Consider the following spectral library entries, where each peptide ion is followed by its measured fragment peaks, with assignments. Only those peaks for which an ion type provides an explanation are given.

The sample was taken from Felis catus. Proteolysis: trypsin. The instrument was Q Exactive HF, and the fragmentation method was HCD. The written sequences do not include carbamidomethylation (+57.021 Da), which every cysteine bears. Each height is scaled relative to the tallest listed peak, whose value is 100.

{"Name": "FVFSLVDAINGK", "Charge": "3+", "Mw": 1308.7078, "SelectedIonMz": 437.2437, "mz_array": [120.081,129.102,130.087,147.113,159.077,186.124,187.072,187.108,201.124,204.134,207.113,215.102,217.098,219.149,228.134,235.107,247.144,300.157,301.151,318.177,330.181,348.192,394.213,414.240,431.262,463.234,502.299,600.297,617.325], "intensity_array": [100,19,8,13,17,6,12,5,5,41,7,7,5,65,6,12,56,8,31,59,36,10,8,7,23,17,20,6,42], "annotation": ["immonium F","y1-H2O","y1-NH3","y1","internal DA-CO","y2-H2O","internal DA","y2-NH3","internal SL","y2","internal FS-CO","internal VD","internal FS-H2O","a2","internal IN","internal FS","b2","internal DAI","y3-NH3","y3","internal FSL-H2O","internal FSL","b3","y4-NH3","y4","b4-H2O","y5","y6-NH3","y6"]}
Estimated confidence: secure

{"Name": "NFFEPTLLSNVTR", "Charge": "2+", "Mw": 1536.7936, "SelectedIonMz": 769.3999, "mz_array": [120.081,171.113,173.129,175.119,187.144,199.108,201.124,215.139,234.124,249.124,262.119,276.166,277.118,294.182,312.193,391.176,392.159,409.187,576.311,689.396,802.480,903.524,982.577,983.556,1000.579,1111.610,1129.623,1276.692], "intensity_array": [88,6,4,17,7,6,4,7,81,7,34,4,11,6,5,10,7,39,16,14,9,9,5,5,100,5,23,23], "annotation": ["immonium F","internal PT-CO","internal LS-CO","y1","internal TL-CO","internal PT","internal LS","internal TL","a2","internal FE-CO","b2","y2","internal FE","internal PTL-H2O","internal PTL","b3-H2O","b3-NH3","b3","y5","y6","y7","y8","y9-H2O","y9-NH3","y9","y10-H2O","y10","y11"]}
Estimated confidence: secure